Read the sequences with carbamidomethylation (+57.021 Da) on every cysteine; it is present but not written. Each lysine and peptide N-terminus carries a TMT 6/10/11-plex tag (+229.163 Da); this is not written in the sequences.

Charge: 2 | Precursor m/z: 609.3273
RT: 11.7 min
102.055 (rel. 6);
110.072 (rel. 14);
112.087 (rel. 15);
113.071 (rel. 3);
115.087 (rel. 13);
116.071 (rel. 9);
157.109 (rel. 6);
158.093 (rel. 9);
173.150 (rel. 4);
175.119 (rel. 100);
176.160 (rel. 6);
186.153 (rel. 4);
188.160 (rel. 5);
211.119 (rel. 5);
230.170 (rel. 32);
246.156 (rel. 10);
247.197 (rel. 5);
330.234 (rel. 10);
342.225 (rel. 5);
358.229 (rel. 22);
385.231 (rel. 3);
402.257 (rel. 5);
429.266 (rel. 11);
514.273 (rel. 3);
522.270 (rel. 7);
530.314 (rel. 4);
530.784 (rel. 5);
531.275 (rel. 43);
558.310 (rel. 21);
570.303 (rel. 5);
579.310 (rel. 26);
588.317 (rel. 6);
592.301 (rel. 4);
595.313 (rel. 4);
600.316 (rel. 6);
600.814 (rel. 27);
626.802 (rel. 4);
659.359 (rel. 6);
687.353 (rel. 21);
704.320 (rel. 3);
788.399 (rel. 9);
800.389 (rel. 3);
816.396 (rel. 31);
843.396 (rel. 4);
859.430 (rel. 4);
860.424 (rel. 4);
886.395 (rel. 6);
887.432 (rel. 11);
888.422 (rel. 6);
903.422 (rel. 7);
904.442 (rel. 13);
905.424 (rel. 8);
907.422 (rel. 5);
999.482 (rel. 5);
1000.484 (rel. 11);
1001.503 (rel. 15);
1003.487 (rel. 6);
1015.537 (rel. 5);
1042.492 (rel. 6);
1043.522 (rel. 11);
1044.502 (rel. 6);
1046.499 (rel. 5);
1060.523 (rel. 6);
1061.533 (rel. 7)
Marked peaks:
y1	175.119
tag ion	230.170
b5	816.396
prec-NH3++	600.814
b1	358.229
b4	687.353
b3	558.310
Imm-R-NH3	112.087
b6	887.432
b2	429.266
a1	330.234
y1-NH3	158.093
a5	788.399
b7++	522.270
a4	659.359
y1-H2O	157.109
prec-H2O++	600.316
Imm-E	102.055
y3	402.257
y7-NH3	843.396
y7	860.424
a3	530.314
y3-NH3	385.231
y4-NH3	514.273
First choice: QAEEEARR
P(correct): 0.99
Formula: C46[13C]4H85N16[15N]O18; Monoisotopic mass: 1216.6363 Da; Mass error: +3.1 ppm; Bond coverage: 7 of 7; Taxon: Mus musculus; Neutral mass: 1216.640 Da; Residues whose order the peaks leave open: none

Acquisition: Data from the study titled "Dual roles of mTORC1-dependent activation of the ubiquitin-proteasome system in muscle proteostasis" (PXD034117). The specimen is from Mus musculus. Conditions of this sample: material: skeletal muscle. enzyme=trypsin. Spectrometer: Q Exactive HF.